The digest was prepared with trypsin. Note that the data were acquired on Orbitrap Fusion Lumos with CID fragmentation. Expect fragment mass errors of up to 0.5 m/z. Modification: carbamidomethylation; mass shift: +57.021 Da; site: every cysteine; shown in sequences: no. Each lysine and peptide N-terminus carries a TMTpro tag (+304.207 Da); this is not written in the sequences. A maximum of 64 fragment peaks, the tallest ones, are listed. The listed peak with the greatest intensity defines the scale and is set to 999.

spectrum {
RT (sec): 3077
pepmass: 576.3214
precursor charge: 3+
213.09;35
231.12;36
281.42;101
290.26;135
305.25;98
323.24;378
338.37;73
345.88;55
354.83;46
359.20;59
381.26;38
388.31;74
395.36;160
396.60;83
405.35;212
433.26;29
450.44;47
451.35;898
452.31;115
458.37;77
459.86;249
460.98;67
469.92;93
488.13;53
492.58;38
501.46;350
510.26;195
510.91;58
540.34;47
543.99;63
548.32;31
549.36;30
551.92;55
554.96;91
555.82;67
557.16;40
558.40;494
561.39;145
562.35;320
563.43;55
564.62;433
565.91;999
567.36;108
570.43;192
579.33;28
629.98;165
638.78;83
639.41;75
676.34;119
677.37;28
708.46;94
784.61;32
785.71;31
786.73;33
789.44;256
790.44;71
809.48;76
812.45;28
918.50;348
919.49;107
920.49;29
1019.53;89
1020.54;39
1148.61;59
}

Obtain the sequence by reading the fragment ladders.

The precursor's neutral mass is 1725.942 Da, given m/z 576.3214 and charge 3+.

y ladder, read from the C-terminal end, beginning with water plus a proton (19.018):
y1 451.35: +432.33 = K(+304.21)
y2 579.33: +127.98 = Q
y3 708.46: +129.13 = E
y4 809.48: +101.02 = T
From the end of the y ladder to the whole peptide (MH+): 917.47 = a gap (residues unknown)

b ladder, read from the N-terminal end, beginning with a proton (1.007):
b1 433.26: +432.25 = Q with the terminal +304.21
b2 562.35: +129.09 = E
b3 676.34: +113.99 = N
b4 789.44: +113.10 = L/I
b5 918.50: +129.06 = E
b6 1019.53: +101.03 = T
b7 1148.61: +129.08 = E
From the last b ion to the whole peptide (MH+, less water): 560.33 = tentatively K(+304.21) + Q, order unknown

Peptide: QENIETEQK | calculated mass: 1725.939 Da. Caveat: nothing in these steps tells L from I.

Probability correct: 99%
Identified fragments: 290.26 y2++, 354.83 y3++, 395.36 b4++, 405.35 a1 or y4++, 433.26 b1, 451.35 y1, 452.31 y1 isotope, 459.86 b5++, 469.92 y5++, 501.46 b6-H2O++, 510.26 b6++, 561.39 y2-H2O, 562.35 b2, 563.43 b2 isotope, 565.91 b7-H2O++, 570.43 prec-H2O+++, 579.33 y2, 629.98 b8-H2O++, 638.78 b8++ or y8-H2O++, 676.34 b3, 677.37 b3 isotope, 708.46 y3, 789.44 b4, 790.44 b4 isotope, 809.48 y4, 918.50 b5, 919.49 b5 isotope, 1019.53 b6, 1020.54 b6 isotope, 1148.61 b7